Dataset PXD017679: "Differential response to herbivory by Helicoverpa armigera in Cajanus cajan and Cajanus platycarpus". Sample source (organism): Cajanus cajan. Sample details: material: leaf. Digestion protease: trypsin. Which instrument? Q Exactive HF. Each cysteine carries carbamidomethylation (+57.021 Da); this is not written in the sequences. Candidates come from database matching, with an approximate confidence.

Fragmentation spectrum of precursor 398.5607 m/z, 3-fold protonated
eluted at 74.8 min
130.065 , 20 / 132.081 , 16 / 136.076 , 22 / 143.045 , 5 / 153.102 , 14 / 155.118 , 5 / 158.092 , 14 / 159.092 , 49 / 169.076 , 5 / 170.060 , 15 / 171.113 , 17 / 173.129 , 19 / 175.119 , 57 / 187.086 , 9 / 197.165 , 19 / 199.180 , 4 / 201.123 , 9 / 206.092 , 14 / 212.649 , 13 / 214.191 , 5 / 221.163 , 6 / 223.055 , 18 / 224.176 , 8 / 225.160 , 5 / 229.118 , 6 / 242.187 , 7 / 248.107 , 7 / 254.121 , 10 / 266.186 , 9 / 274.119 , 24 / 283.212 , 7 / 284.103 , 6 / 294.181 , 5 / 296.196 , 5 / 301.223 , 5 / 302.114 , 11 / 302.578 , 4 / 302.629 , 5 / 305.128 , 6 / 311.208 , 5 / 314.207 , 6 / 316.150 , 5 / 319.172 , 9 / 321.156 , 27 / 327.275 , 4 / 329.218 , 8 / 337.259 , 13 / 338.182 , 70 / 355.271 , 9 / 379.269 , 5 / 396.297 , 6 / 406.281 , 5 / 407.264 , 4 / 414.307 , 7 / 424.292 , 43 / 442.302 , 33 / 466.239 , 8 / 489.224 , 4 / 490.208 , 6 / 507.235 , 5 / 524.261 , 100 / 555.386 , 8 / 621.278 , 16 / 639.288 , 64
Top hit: KLLSIDWYR (very strong, 99%)
Calculated mass: 1192.6604 Da; Matched intensity: 71%; Cleavages seen: 7 of 8; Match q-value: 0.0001; Neutral mass: 1192.660 Da; Order not shown by the fragments: K1-L2
Annotation: 136.076 [imm Y], 158.092 [y(1)-NH3], 159.092 [imm W], 173.129 [internal-LS-CO], 175.119 [y(1)], 201.123 [internal-LS], 212.649 [b(4)-H2O++], 214.191 [a(2)], 224.176 [b(2)-H2O], 225.160 [b(2)-NH3], 229.118 [internal-ID], 242.187 [b(2)], 254.121 [y(3)-NH3++], 274.119 [internal-DW-CO], 296.196 [internal-LLS-H2O], 302.114 [internal-DW], 314.207 [internal-LLS], 316.150 [internal-SID], 321.156 [y(2)-NH3], 327.275 [a(3)], 337.259 [b(3)-H2O], 338.182 [y(2)], 355.271 [b(3)], 414.307 [a(4)], 424.292 [b(4)-H2O], 442.302 [b(4)], 507.235 [y(3)-NH3], 524.261 [y(3)], 555.386 [b(5)], 621.278 [y(4)-H2O], 639.288 [y(4)]